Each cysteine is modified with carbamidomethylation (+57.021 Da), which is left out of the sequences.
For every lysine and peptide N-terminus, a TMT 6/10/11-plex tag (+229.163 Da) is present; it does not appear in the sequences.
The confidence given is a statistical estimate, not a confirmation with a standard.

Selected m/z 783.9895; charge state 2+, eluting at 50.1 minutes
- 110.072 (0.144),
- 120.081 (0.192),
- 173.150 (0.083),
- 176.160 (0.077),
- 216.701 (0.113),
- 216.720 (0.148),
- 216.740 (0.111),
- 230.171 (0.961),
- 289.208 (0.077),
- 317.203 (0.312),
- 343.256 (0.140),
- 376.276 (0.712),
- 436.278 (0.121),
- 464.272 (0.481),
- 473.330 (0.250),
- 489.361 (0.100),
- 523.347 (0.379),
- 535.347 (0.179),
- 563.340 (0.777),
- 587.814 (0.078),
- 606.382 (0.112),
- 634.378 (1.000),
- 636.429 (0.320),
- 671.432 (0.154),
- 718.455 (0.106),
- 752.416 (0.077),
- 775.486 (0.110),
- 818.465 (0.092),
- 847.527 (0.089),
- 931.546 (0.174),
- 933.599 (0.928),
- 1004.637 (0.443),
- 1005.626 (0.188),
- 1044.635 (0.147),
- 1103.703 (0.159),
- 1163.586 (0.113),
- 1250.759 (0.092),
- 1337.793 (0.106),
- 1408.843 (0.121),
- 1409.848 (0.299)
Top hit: SFVAPSILFK (prob. 0.99)
PTMs: only the fixed ones | Molecular formula: C71[13C]8H125N13[15N]2O17 | Explained intensity: 74% | From protein: Ribosomal protein S6 kinase (Rps6ka5, D3ZY17) | Position in protein: 404-413 | Observed mass: 1565.964 Da
Fragment assignments:
- 110.072 (0.144) <unassigned>,
- 120.081 (0.192) <imm(F)>,
- 173.150 (0.083) <unassigned>,
- 176.160 (0.077) <unassigned>,
- 216.701 (0.113) <unassigned>,
- 216.720 (0.148) <unassigned>,
- 216.740 (0.111) <unassigned>,
- 230.171 (0.961) <intact tag>,
- 289.208 (0.077) <a(1)>,
- 317.203 (0.312) <b(1)>,
- 343.256 (0.140) <unassigned>,
- 376.276 (0.712) <y(1)>,
- 436.278 (0.121) <a(2)>,
- 464.272 (0.481) <b(2)>,
- 473.330 (0.250) <unassigned>,
- 489.361 (0.100) <unassigned>,
- 523.347 (0.379) <y(2)>,
- 535.347 (0.179) <a(3)>,
- 563.340 (0.777) <b(3)>,
- 587.814 (0.078) <unassigned>,
- 606.382 (0.112) <a(4)>,
- 634.378 (1.000) <b(4)>,
- 636.429 (0.320) <y(3)>,
- 671.432 (0.154) <unassigned>,
- 718.455 (0.106) <unassigned>,
- 752.416 (0.077) <unassigned>,
- 775.486 (0.110) <unassigned>,
- 818.465 (0.092) <b(6)>,
- 847.527 (0.089) <unassigned>,
- 931.546 (0.174) <b(7)>,
- 933.599 (0.928) <y(6)>,
- 1004.637 (0.443) <y(7)>,
- 1005.626 (0.188) <unassigned>,
- 1044.635 (0.147) <b(8)>,
- 1103.703 (0.159) <y(8)>,
- 1163.586 (0.113) <unassigned>,
- 1250.759 (0.092) <unassigned>,
- 1337.793 (0.106) <unassigned>,
- 1408.843 (0.121) <unassigned>,
- 1409.848 (0.299) <unassigned>

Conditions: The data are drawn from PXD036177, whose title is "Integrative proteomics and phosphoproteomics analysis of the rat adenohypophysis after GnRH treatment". Species of origin: Rattus norvegicus. Experimental condition: material: adenohypophysis; multiplexed conditions: negative control and GnRH (gonadorelin) treated. Proteins were digested with trypsin. Which instrument and fragmentation? Q Exactive HF and HCD.